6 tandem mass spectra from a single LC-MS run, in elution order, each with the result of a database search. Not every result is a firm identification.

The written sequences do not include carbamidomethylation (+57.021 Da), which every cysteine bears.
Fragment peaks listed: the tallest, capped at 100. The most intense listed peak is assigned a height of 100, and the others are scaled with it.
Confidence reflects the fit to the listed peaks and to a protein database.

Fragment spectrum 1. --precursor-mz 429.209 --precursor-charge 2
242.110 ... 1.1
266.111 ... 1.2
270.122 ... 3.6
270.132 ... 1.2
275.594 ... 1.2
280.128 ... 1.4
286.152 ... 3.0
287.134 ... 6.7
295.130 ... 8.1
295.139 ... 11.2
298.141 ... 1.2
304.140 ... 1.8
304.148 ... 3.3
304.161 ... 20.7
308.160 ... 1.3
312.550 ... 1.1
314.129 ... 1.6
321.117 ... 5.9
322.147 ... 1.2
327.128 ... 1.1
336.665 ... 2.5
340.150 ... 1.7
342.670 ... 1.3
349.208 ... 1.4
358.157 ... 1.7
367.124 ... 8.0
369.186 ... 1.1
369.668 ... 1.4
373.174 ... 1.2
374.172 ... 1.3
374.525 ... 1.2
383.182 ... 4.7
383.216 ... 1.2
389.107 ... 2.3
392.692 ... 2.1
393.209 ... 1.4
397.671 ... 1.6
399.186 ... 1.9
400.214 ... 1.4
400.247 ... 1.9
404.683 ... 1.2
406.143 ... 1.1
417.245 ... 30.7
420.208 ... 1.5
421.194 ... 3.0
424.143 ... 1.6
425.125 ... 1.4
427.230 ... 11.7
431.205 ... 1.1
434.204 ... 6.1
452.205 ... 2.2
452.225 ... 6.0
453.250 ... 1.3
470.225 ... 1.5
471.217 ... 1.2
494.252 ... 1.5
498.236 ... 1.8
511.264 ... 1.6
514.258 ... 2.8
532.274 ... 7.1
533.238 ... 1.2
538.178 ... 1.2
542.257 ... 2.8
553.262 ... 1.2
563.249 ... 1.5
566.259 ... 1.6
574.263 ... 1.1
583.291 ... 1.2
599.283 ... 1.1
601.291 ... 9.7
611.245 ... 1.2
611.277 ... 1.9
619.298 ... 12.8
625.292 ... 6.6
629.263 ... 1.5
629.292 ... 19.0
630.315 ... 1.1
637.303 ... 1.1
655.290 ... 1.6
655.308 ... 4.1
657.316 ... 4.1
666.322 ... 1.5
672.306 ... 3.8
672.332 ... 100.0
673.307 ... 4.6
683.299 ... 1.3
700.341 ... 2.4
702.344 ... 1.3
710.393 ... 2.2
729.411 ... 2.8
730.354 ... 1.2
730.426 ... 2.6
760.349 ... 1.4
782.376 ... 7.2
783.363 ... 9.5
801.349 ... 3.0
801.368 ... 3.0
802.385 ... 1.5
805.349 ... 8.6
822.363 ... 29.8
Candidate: GQAS[-18.0106]DIER
Estimated probability: 70%
Alternative assignments: GQASD[-18.0106]IER [10%]
The doubt is over which residue is modified.
Annotation, taking the likeliest candidate: 304.161 = y2, 417.245 = y3, 532.274 = y4, 601.291 = y5, 672.332 = y6, 336.665 = y6^2, 683.299 = b7, 286.152 = y2-18, 287.134 = y2-17, 400.214 = y3-17, 514.258 = y4-18, 583.291 = y5-18, 655.308 = y6-17, 782.376 = y7-18, 783.363 = y7-17, 424.143 = b5-17, 420.208 = precursor-18^2, 280.128 = internal-S[-18.0106]DI-18, 298.141 = internal-S[-18.0106]DI

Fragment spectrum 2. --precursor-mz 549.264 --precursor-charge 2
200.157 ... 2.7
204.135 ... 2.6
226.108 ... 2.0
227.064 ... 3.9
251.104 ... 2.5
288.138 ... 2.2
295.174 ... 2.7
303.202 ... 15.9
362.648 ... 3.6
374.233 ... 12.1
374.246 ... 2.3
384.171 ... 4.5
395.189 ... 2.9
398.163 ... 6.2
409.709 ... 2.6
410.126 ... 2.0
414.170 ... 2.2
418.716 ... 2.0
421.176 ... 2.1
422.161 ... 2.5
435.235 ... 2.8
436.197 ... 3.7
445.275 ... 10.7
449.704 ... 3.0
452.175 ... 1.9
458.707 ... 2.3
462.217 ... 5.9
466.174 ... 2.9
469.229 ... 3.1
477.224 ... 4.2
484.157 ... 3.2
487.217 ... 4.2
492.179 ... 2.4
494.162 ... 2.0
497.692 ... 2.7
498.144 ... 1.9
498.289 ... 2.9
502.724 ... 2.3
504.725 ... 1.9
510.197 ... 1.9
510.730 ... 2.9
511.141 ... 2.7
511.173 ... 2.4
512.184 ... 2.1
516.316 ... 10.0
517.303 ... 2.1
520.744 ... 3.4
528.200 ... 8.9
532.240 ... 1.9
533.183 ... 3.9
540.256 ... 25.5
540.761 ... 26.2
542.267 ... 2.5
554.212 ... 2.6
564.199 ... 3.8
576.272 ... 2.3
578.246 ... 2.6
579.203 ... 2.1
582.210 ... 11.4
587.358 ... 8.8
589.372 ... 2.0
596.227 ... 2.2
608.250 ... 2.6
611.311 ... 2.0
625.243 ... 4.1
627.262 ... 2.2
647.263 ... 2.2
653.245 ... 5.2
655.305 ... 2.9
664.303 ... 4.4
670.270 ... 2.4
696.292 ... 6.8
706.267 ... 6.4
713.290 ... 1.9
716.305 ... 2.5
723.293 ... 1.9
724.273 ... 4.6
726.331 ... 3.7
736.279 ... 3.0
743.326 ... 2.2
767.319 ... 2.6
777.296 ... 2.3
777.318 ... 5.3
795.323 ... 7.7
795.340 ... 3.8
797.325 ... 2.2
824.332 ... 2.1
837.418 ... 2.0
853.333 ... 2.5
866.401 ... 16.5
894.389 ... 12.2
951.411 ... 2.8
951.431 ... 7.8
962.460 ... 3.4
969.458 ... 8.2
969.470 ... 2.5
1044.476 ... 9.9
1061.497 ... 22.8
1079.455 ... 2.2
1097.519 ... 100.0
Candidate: GADKDAAAAVGK, carrying an aluminium ion in place of three protons (+23.958 Da) at an undetermined site
Estimated probability: 90%
Annotation: 204.135 = y2, 303.202 = y3, 374.246 = y4, 445.275 = y5, 516.316 = y6, 587.358 = y7, 726.331 = y8, 969.458 = y10, 520.744 = y11^2, 511.173 = b5, 582.210 = b6, 653.245 = b7, 724.273 = b8, 362.648 = b8^2, 795.323 = b9, 398.163 = b9^2, 894.389 = b10, 951.411 = b11, 837.418 = y9-17, 418.716 = y9-18^2, 951.431 = y10-18, 564.199 = b6-18, 706.267 = b8-18, 777.318 = b9-18, 554.212 = a6, 696.292 = a8, 540.256 = precursor-18^2, 1097.519 = precursor, 540.761 = precursor-18^2 13C

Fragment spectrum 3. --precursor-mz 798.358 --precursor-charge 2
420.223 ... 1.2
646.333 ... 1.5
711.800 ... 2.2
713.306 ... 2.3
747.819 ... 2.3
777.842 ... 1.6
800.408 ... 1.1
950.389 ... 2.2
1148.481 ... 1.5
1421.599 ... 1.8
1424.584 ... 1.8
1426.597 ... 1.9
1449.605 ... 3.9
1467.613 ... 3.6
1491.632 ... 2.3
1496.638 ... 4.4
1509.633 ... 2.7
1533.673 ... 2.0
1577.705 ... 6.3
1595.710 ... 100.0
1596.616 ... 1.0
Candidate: VAGGYYTTDGFSAHK with a sodium ion in place of a proton (+21.982 Da); the site is not settled
Estimated probability: 40%
Annotation: 646.333 = y6, 713.306 = y13^2, 1496.638 = y14, 950.389 = b9, 1449.605 = b14, 1595.710 = precursor

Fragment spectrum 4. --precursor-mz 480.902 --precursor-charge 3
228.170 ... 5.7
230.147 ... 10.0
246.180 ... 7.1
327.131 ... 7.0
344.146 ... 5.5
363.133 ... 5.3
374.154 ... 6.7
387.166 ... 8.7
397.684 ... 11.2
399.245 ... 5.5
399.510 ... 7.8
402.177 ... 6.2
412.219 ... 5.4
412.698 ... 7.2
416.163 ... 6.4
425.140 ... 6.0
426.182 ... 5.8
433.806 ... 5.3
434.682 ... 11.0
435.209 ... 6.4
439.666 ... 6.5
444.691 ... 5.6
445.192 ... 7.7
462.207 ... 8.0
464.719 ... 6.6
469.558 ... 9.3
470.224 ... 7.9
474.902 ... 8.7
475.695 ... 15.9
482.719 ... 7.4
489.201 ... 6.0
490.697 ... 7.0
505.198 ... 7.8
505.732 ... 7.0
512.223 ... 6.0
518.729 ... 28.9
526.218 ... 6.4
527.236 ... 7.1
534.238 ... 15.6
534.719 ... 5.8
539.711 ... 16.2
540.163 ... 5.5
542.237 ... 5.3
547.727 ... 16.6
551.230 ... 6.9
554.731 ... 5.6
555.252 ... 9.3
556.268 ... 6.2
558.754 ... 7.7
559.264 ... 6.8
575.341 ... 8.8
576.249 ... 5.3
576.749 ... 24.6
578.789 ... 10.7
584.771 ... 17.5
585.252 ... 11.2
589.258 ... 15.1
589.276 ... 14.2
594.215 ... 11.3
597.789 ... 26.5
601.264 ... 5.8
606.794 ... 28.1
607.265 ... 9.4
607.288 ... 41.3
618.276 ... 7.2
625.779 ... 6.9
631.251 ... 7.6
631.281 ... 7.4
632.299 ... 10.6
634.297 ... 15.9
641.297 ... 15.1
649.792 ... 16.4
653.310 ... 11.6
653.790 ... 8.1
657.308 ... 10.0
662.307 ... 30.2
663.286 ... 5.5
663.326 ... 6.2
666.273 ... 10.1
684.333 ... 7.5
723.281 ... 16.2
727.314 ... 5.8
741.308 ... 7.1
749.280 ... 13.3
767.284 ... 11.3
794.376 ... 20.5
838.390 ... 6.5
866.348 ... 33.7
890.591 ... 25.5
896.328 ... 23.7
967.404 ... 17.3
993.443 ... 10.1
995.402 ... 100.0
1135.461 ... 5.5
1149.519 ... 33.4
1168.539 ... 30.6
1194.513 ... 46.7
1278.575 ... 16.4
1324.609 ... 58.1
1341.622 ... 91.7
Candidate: no confident match

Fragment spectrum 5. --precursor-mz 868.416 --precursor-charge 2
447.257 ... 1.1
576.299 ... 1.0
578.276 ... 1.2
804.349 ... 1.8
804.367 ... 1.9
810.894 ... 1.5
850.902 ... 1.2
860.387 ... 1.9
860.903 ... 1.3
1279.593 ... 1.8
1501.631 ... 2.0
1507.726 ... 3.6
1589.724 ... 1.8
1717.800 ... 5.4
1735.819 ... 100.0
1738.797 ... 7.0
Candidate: DLVEGAPQNVVENVSK, carrying a potassium ion in place of a proton (+37.956 Da) at an undetermined site
Estimated probability: 40%
Annotation: 447.257 = y4, 576.299 = y5, 1507.726 = y14, 1589.724 = b15, 1735.819 = precursor

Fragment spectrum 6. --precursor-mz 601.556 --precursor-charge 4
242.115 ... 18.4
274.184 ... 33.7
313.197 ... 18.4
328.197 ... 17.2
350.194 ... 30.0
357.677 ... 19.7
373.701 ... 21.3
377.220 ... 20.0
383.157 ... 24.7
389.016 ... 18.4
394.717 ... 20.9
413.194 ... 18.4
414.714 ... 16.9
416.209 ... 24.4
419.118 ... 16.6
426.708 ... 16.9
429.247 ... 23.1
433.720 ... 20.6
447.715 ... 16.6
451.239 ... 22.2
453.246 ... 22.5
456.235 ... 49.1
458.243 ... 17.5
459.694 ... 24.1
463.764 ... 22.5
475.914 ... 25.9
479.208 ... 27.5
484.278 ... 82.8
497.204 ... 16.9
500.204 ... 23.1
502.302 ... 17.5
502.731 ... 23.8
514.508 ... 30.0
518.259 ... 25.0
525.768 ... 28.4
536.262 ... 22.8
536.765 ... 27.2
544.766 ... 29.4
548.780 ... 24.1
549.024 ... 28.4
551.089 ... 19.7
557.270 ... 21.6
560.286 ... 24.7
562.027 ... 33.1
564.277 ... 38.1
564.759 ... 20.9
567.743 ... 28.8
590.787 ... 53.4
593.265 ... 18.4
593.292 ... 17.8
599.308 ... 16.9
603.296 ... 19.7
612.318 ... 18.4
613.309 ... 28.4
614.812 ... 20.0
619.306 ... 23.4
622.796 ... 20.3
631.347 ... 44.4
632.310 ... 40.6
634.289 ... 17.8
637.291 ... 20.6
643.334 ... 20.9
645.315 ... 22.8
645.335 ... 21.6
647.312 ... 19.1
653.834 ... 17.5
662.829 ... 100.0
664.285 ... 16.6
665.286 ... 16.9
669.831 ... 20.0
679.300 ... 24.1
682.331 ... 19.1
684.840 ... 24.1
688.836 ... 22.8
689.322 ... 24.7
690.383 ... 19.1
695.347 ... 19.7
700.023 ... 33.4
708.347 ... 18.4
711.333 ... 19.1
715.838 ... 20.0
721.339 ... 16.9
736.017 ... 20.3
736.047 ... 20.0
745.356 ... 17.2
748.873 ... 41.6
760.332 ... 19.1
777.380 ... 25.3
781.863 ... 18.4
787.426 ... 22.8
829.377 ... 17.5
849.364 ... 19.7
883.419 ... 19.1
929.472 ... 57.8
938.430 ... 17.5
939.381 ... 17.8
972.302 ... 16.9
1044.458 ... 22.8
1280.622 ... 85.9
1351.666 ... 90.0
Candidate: no peptide assigned

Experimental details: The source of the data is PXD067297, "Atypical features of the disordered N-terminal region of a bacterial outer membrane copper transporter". Organism of origin: Caulobacter vibrioides NA1000. Experimental condition: strain: NA1000; medium: PYE. Proteins were subjected to digestion with trypsin. Instrument | timsTOF Pro.